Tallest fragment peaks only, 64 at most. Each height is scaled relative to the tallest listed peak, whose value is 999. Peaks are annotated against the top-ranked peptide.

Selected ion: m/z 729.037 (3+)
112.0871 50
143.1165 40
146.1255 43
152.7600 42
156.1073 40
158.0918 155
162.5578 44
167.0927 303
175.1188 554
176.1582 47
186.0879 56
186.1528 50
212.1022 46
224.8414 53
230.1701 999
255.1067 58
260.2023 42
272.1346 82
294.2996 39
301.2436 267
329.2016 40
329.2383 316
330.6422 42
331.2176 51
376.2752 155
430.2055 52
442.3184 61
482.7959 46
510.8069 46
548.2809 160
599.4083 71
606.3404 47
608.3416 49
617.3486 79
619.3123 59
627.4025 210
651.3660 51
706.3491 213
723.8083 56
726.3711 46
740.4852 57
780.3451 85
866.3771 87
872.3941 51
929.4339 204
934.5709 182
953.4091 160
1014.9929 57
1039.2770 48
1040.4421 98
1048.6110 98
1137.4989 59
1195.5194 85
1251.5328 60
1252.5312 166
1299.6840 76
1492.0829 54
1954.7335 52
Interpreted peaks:
y1+: 175.1188
y5+: 548.2809
y6+: 619.3123
y7+: 706.3491
y8+: 866.3771
y9+: 953.4091
y10+: 1040.4421
y11+: 1137.4989
y13+: 1251.5328
y17++: 872.3941
b1+: 329.2383
b2+: 442.3184
b4+: 627.4025
b5+: 740.4852
b6+: 934.5709
b8+: 1048.6110
y1-NH3+: 158.0918
y2-NH3+: 272.1346
y4-NH3+: 430.2055
b10-NH3++: 608.3416
b11-H2O++: 651.3660
a1+: 301.2436
a4+: 599.4083
internal GQ: 186.0879
internal GGP: 212.1022
immonium R-NH3: 112.0871
tag ion: 230.1701
First choice: [TMT6plex]-VLGQLH[Carbamidomethyl]GGPSSC[Carbamidomethyl]SATGTNR
P(correct): 0.75
Close rivals: something unlisted 0.25
Observed mass: 2184.089 Da

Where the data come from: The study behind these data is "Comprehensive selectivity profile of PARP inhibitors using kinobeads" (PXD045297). Derived from Homo sapiens. Conditions of this sample: material: lysate mix of HEK293, K-562, HepG2 cells and placenta; method: kinobeads pull-down, TMT labelled. Proteolytic enzyme: trypsin.